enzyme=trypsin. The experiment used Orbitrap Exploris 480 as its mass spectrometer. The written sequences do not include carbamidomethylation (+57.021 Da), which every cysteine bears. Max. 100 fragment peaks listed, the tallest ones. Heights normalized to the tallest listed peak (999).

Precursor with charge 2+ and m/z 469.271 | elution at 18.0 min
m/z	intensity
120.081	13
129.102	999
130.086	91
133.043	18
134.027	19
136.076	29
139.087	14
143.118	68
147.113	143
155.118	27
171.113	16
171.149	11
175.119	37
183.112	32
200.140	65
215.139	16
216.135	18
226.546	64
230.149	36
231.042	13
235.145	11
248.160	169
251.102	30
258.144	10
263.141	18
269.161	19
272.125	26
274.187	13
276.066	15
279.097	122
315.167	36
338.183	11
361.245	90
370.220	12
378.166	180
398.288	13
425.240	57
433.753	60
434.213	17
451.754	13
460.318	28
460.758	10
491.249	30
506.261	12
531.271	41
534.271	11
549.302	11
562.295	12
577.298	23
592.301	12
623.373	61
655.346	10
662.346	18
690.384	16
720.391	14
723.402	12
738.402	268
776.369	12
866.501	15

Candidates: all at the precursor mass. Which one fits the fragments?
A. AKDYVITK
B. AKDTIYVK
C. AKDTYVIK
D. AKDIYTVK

A, which is AKDYVITK. Matched b and y ions by option: 12 for A, 7 for B, 7 for C and 7 for D.

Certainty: 99%
Explained peaks: 129.102 [y1-H2O], 130.086 [y1-NH3], 136.076 [immonium Y], 147.113 [y1], 183.112 [b2-NH3], 200.140 [b2], 230.149 [y2-H2O], 248.160 [y2], 315.167 [b3], 361.245 [y3], 378.166 [internal DYV], 425.240 [y7-NH3++], 433.753 [y7++], 460.318 [y4], 460.758 [prec-NH3++], 491.249 [internal DYVI], 506.261 [internal KDYV], 549.302 [a5], 577.298 [b5], 623.373 [y5], 690.384 [b6], 720.391 [y6-H2O], 738.402 [y6], 866.501 [y7]